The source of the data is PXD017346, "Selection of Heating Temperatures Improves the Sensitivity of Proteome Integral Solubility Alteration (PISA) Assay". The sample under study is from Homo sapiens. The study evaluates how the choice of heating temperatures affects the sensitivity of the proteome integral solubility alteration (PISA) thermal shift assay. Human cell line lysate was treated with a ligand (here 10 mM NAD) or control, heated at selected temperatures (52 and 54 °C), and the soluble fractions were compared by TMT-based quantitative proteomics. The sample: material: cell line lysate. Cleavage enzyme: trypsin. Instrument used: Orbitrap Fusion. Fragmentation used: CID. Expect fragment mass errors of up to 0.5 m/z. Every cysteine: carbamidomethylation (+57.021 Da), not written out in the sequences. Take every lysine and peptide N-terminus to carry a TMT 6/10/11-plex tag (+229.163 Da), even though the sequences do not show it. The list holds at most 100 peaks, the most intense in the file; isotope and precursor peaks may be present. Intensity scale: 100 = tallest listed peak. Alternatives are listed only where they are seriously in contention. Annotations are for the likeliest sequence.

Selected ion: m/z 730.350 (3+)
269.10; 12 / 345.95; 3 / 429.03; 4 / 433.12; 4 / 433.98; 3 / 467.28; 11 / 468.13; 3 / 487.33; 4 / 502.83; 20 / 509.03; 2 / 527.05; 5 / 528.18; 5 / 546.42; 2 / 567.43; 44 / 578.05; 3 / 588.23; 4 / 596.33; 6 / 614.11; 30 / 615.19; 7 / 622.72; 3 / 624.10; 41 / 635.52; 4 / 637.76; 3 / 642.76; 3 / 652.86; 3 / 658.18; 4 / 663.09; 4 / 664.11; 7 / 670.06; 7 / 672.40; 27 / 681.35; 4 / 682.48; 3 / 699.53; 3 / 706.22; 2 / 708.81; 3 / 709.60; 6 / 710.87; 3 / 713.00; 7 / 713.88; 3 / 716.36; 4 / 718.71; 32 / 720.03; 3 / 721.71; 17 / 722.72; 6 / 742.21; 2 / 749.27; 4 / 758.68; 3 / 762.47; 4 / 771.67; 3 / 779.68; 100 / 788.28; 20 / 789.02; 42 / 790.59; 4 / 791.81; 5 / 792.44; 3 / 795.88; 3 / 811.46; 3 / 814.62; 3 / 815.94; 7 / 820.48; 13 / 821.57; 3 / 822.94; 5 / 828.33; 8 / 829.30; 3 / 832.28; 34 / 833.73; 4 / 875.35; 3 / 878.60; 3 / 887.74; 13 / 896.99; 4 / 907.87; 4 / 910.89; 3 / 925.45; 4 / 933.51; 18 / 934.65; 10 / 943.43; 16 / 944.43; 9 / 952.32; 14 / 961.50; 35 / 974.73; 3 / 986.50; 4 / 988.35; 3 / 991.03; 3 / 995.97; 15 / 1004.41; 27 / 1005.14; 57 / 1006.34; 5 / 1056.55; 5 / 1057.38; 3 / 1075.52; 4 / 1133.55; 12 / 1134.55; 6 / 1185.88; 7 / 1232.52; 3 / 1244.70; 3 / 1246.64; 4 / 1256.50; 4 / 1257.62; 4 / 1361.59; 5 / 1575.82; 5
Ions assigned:
mz,ion
269.10,y2 +SY
527.05,y4 +EE
614.11,y5 +S
828.33,y7 +TL
943.43,y8 +D
1056.55,y9 +L
1256.50,y11 +AE
749.27,b5
820.48,b6 +A
933.51,b7 +I
467.28,b7(2+)
502.83,b8(2+) +A
1133.55,b9 +E
567.43,b9(2+)
1246.64,b10 +L
624.10,b10(2+)
1361.59,b11 +D
1575.82,b13 +TL
788.28,b13(2+)
832.28,b14(2+) +S
925.45,y8-H2O
986.50,b8-H2O
672.40,b11-H2O(2+)
779.68,b13-H2O(2+)
887.74,b15-H2O(2+)
995.97,b17-H2O(2+) or b17-NH3(2+)
1004.41,b8 or b17(2+)
615.19,y5 iso1
821.57,b6 iso1
829.30,y7 iso1
934.65,b7 iso1
944.43,y8 iso1
1057.38,y9 iso1
1134.55,b9 iso1
1257.62,y11 iso1
First choice: AAFDDAIAELDTLSEESY
How sure: near certain
PTMs: only the fixed ones
Chemical formula: C93[13C]4H146N19[15N]O37
Calculated monoisotopic mass: 2188.0262 Da
Matched intensity: 56%
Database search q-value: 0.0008
Source protein: 14-3-3 protein epsilon (YWHAE, P62258)
Precursor neutral mass: 2188.028 Da
Order not shown by the fragments: A1-D5, T12-L13, S17-Y18